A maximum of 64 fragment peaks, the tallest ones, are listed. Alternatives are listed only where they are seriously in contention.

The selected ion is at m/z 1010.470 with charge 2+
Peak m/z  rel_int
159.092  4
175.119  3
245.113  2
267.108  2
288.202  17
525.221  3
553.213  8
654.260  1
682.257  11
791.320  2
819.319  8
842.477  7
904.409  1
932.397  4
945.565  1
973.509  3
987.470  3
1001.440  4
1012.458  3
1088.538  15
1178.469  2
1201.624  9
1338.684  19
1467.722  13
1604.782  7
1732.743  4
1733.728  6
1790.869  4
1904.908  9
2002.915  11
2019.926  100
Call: DNWHEHIS(fo)MPLQTDLR
Certainty: very likely, 90%
Calculated mass: 2018.9269 Da
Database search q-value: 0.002
Organism: Homo sapiens
Neutral mass: 2018.925 Da
Order taken from the database: P10-D14
Peak identities:
parent 2019.926
y11 1338.684
y2 288.202
y9 1088.538
y12 1467.722
b5 682.257
y10 1201.624
y15 1904.908
b6 819.319
b4 553.213
y13 1604.782
y7 842.477
b7 932.397
y14 1790.869
b14 1732.743
imm. W 159.092
y1 175.119
a4 525.221
y8 973.509
a6 791.320
internal HE 267.108
b9 1178.469
a7 904.409
a5 654.260

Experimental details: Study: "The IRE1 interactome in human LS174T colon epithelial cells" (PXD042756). Sample: Homo sapiens. Conditions of this sample: strain: LS174T; material: colon epithelial cell line. Digested with trypsin. Instrument of acquisition: Q Exactive. Processing: isotope clusters collapsed and converted to charge 1; other peaks left as measured.